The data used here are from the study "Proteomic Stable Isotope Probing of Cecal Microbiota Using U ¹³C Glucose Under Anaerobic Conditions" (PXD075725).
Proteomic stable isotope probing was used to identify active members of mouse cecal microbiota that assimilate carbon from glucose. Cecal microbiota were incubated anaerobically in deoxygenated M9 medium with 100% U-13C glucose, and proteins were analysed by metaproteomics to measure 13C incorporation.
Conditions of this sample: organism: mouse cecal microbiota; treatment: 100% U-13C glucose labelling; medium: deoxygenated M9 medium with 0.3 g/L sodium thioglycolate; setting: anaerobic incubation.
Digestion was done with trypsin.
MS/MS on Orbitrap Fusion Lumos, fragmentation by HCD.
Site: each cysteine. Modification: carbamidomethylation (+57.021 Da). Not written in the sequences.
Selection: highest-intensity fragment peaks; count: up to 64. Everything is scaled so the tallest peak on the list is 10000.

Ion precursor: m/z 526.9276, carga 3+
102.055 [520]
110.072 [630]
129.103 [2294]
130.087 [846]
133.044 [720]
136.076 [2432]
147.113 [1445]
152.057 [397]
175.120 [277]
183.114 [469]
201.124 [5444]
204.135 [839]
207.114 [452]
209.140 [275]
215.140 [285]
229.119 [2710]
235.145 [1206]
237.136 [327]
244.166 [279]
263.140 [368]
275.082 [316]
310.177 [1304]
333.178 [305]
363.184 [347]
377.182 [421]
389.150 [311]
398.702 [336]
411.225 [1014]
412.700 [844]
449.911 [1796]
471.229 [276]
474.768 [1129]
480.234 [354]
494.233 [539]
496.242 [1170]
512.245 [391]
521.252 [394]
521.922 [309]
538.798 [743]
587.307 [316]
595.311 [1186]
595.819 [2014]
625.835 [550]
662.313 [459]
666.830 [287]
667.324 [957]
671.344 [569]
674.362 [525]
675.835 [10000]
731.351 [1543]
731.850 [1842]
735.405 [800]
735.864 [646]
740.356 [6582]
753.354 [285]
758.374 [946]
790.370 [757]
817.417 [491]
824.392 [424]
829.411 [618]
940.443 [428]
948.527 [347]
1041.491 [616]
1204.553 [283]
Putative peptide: VECNQGRPQVTYK, 0.99
Elemental formula: C66H107N21O22S; Mass error: -0.7 ppm; Share of listed intensity explained: 68%
Ion assignments:
  675.84 y11(2+)
  740.36 y12(2+)
  201.12 a2
  229.12 b2
  136.08 immonium Y
  129.10 y1-H2O
  595.82 y10(2+)
  731.85 y12-NH3(2+)
  731.35 y12-H2O(2+)
  147.11 y1
  310.18 y2
  474.77 y8(2+)
  411.23 y3
  667.32 y11-NH3(2+)
  130.09 y1-NH3
  735.41 y6
  538.80 y9(2+)
  133.04 immonium C(cam)
  102.06 immonium E
  521.25 prec-NH3(3+)
  948.53 y8
  275.08 internal CN
  587.31 y10-NH3(2+)
  389.15 b3
  666.83 y11-H2O(2+)